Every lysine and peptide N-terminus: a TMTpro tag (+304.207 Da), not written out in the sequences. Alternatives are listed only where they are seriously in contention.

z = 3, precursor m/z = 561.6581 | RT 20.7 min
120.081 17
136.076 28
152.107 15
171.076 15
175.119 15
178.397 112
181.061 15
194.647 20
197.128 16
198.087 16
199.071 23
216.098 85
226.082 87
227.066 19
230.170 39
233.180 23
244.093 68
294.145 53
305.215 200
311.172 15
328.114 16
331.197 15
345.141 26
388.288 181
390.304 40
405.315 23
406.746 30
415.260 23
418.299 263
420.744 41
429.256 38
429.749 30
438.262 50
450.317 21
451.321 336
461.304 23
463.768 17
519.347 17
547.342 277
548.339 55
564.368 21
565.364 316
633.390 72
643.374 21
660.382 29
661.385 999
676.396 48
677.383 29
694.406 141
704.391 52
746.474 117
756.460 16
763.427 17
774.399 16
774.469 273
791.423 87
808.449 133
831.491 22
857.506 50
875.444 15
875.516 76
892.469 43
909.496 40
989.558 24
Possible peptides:
* LENLTNENK	99%
Mods: only the fixed ones; Calculated monoisotopic mass: 1681.9496 Da; Precursor mass error: +1.7 ppm; Bonds covered: 8 of 8; Source protein: Protein MUM2 (MUM2, P38236); Protein positions: 307-315; Organism: Saccharomyces cerevisiae; Precursor neutral mass: 1681.952 Da; Residues the ladder does not order: none
Explained peaks:
451.321: y1
565.364: y2
694.406: y3
808.449: y4
909.496: y5
418.299: b1
547.342: b2
661.385: b3
774.469: b4
875.516: b5
989.558: b6
548.339: y2-NH3
676.396: y3-H2O
677.383: y3-NH3
791.423: y4-NH3
892.469: y5-NH3
643.374: b3-H2O
756.460: b4-H2O
857.506: b5-H2O
390.304: a1
519.347: a2
633.390: a3
746.474: a4
198.087: internal TN-H2O
216.098: internal TN
226.082: internal EN-H2O
244.093: internal EN
345.141: internal TNE
305.215: tag ion

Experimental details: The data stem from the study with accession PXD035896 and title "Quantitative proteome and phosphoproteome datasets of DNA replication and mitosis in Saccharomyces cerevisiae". The sample analysed here came from Saccharomyces cerevisiae. Sample conditions: strain: W303; material: cells; genotype: wild type; medium: YEPD (yeast extract, peptone, glucose); method: TMT isobaric labelling. The peptides come from proteins digested with trypsin. Fragmentation method: HCD.